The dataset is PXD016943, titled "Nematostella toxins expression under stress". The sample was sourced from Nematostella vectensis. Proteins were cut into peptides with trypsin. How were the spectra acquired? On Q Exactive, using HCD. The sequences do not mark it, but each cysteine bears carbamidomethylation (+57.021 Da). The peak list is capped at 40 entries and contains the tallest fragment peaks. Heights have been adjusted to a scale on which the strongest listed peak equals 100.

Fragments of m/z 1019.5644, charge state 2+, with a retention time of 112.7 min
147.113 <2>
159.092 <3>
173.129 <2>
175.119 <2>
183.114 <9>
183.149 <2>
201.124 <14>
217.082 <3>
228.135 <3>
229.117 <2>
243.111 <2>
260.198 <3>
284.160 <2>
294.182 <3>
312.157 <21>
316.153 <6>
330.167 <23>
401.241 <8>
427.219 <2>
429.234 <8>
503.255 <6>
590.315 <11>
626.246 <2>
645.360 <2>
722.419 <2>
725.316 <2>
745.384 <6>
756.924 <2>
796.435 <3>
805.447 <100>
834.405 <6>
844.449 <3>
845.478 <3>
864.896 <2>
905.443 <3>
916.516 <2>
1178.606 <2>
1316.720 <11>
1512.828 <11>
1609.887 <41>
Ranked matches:
#1 LSEVPPVGTELATVQEQLK [confident, 99%]
Modified residues: none; Chemical formula: C90H152N22O31; Calculated monoisotopic mass: 2037.0994 Da; Matched intensity: 83%; Bond coverage: 10 of 18; Precursor neutral mass: 2037.114 Da; Residues whose order the peaks leave open: L1-S2, P6-V7, G8-L11, T13-V14, Q15-Q17
Fragment annotation:
- y15++, 805.447
- y15, 1609.887
- b3, 330.167
- b3-H2O, 312.157
- b2, 201.124
- y14, 1512.828
- y12, 1316.720
- b2-H2O, 183.114
- b4, 429.234
- a4, 401.241
- int(SEV), 316.153
- y7, 845.478
- int(SE), 217.082
- int(VQ), 228.135
- y15-H2O++, 796.435
- y2, 260.198
- int(VPP), 294.182
- b7, 722.419
- a2, 173.129
- y8, 916.516
- y5, 645.360
- y14++, 756.924
- y1, 147.113